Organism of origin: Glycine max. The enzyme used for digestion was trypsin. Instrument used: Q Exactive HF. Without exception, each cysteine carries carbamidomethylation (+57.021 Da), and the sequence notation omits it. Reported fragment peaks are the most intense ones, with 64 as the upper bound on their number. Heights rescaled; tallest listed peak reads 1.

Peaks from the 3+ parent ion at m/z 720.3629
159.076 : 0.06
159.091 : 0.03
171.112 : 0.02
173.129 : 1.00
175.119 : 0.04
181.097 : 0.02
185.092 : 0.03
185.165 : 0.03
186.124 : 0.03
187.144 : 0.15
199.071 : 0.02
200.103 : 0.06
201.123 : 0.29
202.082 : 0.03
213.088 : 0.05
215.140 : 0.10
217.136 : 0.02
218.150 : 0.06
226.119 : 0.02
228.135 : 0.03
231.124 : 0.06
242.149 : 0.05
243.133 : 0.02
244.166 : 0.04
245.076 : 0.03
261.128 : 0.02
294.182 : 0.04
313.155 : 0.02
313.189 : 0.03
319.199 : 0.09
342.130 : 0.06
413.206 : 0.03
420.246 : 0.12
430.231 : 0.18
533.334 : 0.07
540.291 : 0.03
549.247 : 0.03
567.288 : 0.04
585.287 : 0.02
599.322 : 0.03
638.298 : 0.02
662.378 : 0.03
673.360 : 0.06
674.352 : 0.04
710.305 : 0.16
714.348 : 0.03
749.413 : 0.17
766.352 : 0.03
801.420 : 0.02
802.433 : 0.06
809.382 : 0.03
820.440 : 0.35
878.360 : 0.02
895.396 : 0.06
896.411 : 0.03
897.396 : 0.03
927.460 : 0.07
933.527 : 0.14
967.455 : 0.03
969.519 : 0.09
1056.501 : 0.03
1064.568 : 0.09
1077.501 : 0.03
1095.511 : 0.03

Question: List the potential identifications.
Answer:
1. SLEDGKHEAQMLASELTTAK (0.99)

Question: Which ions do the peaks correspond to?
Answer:
159.08	int AS
173.13	a(2)
186.12	int GK
187.14	int LT-28
200.10	int AQ
201.12	b(2)
215.14	int LT
218.15	y(2)
243.13	int LE
245.08	int ED
319.20	y(3)
420.25	y(4)
533.33	y(5)
662.38	y(6)
714.35	precursor-18^3
749.41	y(7)
802.43	y(8)-18
820.44	y(8)
896.41	b(8)
933.53	y(9)
967.46	b(9)
1064.57	y(10)
1077.50	b(10)-18
1095.51	b(10)